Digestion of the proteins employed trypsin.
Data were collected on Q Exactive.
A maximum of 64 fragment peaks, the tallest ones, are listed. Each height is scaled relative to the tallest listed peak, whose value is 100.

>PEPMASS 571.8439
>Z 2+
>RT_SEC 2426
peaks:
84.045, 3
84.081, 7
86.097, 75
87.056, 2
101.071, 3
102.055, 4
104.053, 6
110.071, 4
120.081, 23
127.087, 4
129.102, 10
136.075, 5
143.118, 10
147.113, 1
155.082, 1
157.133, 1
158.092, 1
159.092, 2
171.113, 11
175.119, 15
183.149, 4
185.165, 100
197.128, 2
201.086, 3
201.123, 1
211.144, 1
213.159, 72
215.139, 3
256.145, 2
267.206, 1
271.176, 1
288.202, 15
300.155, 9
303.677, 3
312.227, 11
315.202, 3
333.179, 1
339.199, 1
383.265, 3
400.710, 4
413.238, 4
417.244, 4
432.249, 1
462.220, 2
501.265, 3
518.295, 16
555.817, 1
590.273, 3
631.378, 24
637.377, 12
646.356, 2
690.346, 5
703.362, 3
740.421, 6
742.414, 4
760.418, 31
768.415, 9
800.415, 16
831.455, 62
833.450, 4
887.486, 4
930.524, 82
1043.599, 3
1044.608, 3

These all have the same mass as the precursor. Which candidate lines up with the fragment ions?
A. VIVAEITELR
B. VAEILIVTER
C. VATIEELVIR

Option A.

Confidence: confident
What each peak is:
mz,ion
175.12,y1
288.20,y2
417.24,y3
518.30,y4
631.38,y5
760.42,y6
831.46,y7
930.52,y8
1043.60,y9
213.16,b2
312.23,b3
383.27,b4
158.09,y1-NH3
271.18,y2-NH3
501.27,y4-NH3
742.41,y6-H2O
185.17,a2
143.12,internal-VA-CO
171.11,internal-VA
197.13,internal-IT-H2O
201.09,internal-AE
215.14,internal-IT
300.16,internal-VAE
413.24,internal-IVAE
84.05,imm(E-H2O)
86.10,imm(L/I)
102.06,imm(E)
1044.61,y9 iso1